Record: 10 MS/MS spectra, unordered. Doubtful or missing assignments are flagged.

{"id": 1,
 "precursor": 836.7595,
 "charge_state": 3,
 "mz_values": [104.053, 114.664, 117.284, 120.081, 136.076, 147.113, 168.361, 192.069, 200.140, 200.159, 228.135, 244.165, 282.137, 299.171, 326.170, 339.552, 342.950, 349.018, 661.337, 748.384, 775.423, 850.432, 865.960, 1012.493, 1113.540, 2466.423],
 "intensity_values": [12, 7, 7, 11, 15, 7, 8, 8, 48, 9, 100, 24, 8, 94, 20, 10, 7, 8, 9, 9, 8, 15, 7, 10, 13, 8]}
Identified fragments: 104.053 M immonium | 136.076 Y immonium | 147.113 y1 | 200.140 a2 | 228.135 b2 | 244.165 y2 | 299.171 b3 | 326.170 internal-PLD | 748.384 y8 | 1012.493 y10 | 1113.540 y11
Candidate: NLALPLDSAAMANLTYTSGTTGTPK
Certainty: 90%
PTMs: none | Calculated monoisotopic mass: 2507.2578 Da | Precursor error: -0.4 ppm

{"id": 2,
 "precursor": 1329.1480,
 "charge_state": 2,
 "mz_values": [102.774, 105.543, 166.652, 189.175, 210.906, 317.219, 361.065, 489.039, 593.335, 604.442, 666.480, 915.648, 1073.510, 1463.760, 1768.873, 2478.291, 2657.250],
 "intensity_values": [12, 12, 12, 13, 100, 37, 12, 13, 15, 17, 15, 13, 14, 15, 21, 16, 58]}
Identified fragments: 317.219 y3 | 593.335 y5 | 1463.760 y14 | 1768.873 y17
Candidate: NSIEATDGTPAHLQMLAAAGDFEGLK
Certainty: 60%
Could also be: something unlisted (40%)

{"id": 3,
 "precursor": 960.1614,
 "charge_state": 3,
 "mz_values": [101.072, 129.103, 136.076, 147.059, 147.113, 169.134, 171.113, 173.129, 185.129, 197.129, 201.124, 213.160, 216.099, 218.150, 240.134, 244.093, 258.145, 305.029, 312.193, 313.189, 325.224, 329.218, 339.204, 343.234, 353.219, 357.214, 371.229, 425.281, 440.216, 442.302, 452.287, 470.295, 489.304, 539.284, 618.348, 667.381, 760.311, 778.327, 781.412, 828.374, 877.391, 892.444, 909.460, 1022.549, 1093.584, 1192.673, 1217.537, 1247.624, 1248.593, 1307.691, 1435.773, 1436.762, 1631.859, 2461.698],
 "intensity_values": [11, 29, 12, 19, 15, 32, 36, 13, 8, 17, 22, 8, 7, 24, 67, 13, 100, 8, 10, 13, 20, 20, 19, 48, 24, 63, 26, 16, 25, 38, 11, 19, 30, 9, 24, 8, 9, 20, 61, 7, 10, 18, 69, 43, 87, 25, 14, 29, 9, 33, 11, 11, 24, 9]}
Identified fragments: 101.072 Q immonium | 129.103 y1-H2O | 136.076 Y immonium | 147.113 y1 | 169.134 internal-PV-CO | 171.113 b2 | 185.129 internal-AI | 197.129 internal-PV | 201.124 y2-NH3 | 213.160 internal-LV | 216.099 internal-SQ | 218.150 y2 | 240.134 b3-H2O | 244.093 internal-QD | 258.145 b3 | 313.189 internal-AIQ | 343.234 a4 | 353.219 b4-H2O | 357.214 internal-GSLV | 371.229 b4 | 440.216 internal-PVQD | 442.302 a5 | 452.287 b5-H2O | 470.295 b5 | 489.304 y5 | 539.284 internal-PVQDV | 618.348 y6 | 667.381 b7-H2O | 781.412 y7 | 892.444 y8-NH3 | 909.460 y8 | 1022.549 y9 | 1093.584 y10 | 1192.673 y11 | 1247.624 b11 | 1307.691 y12 | 1631.859 y15
Candidate: IGSLVSQC[+71.0371]MKEPVQDVAIQYEGTIAK
Certainty: 90%

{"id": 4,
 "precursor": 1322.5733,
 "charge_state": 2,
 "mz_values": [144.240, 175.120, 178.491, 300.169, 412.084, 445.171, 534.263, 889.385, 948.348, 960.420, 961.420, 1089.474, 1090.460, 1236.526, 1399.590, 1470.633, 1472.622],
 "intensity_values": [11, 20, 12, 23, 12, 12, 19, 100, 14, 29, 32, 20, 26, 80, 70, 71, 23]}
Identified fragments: 175.120 y1 | 300.169 b2 | 445.171 internal-WEE | 889.385 y7 | 960.420 y8 | 961.420 y8 iso1 | 1089.474 y9 | 1236.526 y10 | 1399.590 y11 | 1470.633 y12
Candidate: IWEEAEC[+71.0371]EIAYFEAPEEETER
Certainty: 90%

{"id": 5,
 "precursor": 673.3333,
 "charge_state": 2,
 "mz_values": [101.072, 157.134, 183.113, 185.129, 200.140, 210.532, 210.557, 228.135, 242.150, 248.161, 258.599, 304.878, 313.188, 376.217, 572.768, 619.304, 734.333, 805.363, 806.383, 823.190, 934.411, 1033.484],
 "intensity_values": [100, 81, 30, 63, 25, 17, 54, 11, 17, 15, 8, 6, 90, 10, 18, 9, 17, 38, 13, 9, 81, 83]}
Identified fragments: 101.072 Q immonium | 157.134 a2 | 185.129 b2 | 200.140 internal-QV-CO | 228.135 internal-QV | 242.150 internal-LQ | 248.161 y2 | 313.188 b3 | 376.217 y3 | 619.304 y5 | 734.333 y6 | 805.363 y7 | 934.411 y8 | 1033.484 y9
Candidate: ALQVEADNEQTK
Certainty: 99%
PTMs: none | Calculated monoisotopic mass: 1344.6521 Da | Precursor error: -0.1 ppm

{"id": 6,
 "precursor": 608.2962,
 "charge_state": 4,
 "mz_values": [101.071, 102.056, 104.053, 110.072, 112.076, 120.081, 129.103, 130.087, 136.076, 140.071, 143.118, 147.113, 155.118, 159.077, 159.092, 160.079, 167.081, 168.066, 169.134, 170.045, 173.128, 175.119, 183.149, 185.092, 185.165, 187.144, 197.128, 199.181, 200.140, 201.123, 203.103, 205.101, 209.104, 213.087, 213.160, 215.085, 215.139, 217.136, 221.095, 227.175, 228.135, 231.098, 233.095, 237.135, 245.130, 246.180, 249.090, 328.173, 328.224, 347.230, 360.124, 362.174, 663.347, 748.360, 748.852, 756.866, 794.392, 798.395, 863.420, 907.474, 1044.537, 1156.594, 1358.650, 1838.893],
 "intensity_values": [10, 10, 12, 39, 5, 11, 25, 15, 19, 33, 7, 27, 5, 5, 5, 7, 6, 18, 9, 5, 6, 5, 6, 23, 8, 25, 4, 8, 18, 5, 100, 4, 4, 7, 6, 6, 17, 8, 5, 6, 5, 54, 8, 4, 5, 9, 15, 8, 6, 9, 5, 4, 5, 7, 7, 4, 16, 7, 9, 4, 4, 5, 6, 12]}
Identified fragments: 101.071 Q immonium | 102.056 E immonium | 104.053 M immonium | 110.072 H immonium | 129.103 y1-H2O | 130.087 y1-NH3 | 147.113 y1 | 173.128 internal-TV-CO | 187.144 internal-TL-CO | 197.128 internal-TL-H2O | 199.181 internal-LL-CO | 201.123 internal-TV | 203.103 a2 | 205.101 internal-MT-CO | 209.104 internal-HA | 213.087 b2-H2O | 215.085 internal-MT-H2O | 215.139 internal-TL | 217.136 internal-LM-CO | 221.095 internal-M(ox)T-CO | 227.175 internal-LL | 231.098 b2 | 233.095 internal-MT | 237.135 internal-VH | 245.130 internal-LM | 246.180 y2 | 249.090 internal-M(ox)T | 328.224 internal-TLL | 347.230 y3 | 360.124 b3-H2O | 362.174 internal-M(ox)TL | 663.347 y6 | 748.360 y13++ | 794.392 y7 | 863.420 y15++ | 907.474 y8 | 1044.537 y9 | 1358.650 y12 | 1838.893 y16
Candidate: TEM(ox)TLLMVHAQDHLMNAMTVK
Certainty: 95%
Could also be: TEMTLLM(ox)VHAQDHLMNAMTVK (5%)
The peaks do not settle the modification site.
PTMs: oxidation on M3 | Calculated monoisotopic mass: 2429.1575 Da | Precursor error: -0.8 ppm

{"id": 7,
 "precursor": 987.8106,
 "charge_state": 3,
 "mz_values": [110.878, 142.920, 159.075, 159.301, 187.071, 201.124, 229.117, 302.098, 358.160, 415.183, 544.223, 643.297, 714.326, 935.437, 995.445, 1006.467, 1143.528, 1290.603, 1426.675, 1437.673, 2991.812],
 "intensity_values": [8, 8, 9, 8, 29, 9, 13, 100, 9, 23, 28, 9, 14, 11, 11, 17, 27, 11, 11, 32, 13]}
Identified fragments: 159.075 a2 | 187.071 b2 | 201.124 internal-DL-CO | 229.117 internal-DL | 302.098 b3 | 358.160 internal-DLE | 415.183 b4 | 544.223 b5 | 643.297 b6 | 714.326 b7 | 935.437 y9 | 1006.467 y10 | 1143.528 y11 | 1290.603 y12 | 1437.673 y13
Candidate: DADLEVAVDQALNAVFFHAGQVC[+71.0371]SAGSR
Certainty: 90%

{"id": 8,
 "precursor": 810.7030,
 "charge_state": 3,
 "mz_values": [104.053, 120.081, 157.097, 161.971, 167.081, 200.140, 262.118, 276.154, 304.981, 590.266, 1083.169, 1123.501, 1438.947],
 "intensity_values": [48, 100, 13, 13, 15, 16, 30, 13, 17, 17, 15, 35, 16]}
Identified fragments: 104.053 M immonium | 120.081 F immonium | 262.118 b2 | 276.154 y2 | 590.266 y5 | 1123.501 y10
Candidate: FNEGTLLSAMENPSAFMQGEEK
Certainty: 60%
Could also be: something unlisted (40%)

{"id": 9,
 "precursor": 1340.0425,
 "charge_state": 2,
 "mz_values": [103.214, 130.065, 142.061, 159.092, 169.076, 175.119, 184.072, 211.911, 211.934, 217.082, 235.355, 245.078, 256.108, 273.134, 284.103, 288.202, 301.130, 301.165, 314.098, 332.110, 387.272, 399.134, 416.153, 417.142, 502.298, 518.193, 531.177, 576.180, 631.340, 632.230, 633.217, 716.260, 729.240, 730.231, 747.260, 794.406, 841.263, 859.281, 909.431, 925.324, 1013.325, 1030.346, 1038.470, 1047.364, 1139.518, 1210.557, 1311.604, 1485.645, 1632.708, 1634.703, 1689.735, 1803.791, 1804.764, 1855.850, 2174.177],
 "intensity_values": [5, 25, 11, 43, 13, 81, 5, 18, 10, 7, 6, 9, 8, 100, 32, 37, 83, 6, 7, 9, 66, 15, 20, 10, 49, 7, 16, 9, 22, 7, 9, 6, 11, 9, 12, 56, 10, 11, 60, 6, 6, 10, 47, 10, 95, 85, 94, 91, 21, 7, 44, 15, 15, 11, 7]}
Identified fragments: 159.092 W immonium | 175.119 y1 | 217.082 internal-DT | 245.078 internal-DE | 273.134 a2 | 284.103 b2-NH3 | 288.202 y2 | 301.130 b2 | 314.098 internal-DDT-H2O | 332.110 internal-DDT | 387.272 y3 | 399.134 b3-NH3 | 416.153 b3 | 417.142 internal-WDD | 502.298 y4 | 531.177 b4 | 631.340 y5 | 632.230 b5 | 729.240 b6-H2O | 730.231 b6-NH3 | 747.260 b6 | 794.406 y6 | 859.281 b7-NH3 | 909.431 y7 | 1030.346 b9-NH3 | 1038.470 y8 | 1047.364 b9 | 1139.518 y9 | 1210.557 y10 | 1311.604 y11 | 1485.645 y12 | 1632.708 y13 | 1689.735 y14 | 1803.791 y15
Candidate: NWDDTDENGFC[+71.0371]TATEDYEDVIR
Certainty: 90%

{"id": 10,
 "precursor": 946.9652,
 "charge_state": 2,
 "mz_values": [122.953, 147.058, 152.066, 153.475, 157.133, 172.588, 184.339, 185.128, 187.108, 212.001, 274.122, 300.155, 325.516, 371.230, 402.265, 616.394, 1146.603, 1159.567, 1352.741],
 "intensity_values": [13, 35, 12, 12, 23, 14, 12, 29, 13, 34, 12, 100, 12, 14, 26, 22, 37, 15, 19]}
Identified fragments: 157.133 a2 | 185.128 b2 | 300.155 b3 | 402.265 y4 | 616.394 y6 | 1146.603 y11
Candidate: ALDVC[+71.0371]C[+71.0371]GTADWTIALAK
Certainty: 90%

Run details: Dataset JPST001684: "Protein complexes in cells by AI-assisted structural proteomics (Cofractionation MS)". The origin of the sample is Bacillus subtilis subsp. subtilis str. 168. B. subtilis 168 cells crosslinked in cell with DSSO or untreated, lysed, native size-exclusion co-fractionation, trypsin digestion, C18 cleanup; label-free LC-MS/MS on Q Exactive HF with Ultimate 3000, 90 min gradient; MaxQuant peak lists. Digestion of the proteins employed trypsin.